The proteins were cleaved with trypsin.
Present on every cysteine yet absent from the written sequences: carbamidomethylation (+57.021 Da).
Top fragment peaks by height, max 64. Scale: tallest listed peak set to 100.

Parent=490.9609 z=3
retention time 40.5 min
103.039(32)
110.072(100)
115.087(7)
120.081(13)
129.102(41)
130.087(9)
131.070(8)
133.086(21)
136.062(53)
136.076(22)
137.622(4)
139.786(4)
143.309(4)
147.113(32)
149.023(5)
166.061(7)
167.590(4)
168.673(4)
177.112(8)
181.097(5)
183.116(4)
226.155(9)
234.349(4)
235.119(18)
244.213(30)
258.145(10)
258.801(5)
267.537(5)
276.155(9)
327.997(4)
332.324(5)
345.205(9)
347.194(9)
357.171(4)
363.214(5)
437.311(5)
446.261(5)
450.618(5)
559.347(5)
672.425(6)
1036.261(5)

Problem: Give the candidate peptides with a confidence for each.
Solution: KPHPEPLLLVAEK
Confidence: very strong

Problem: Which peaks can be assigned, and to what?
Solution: 110.072 is imm. H; 129.102 is y1-H2O; 130.087 is y1-NH3; 147.113 is y1; 226.155 is b2; 258.145 is y2-H2O; 276.155 is y2; 345.205 is b3-H2O; 347.194 is y3; 363.214 is b3; 437.311 is int(PLLL); 446.261 is y4; 559.347 is y5; 672.425 is y6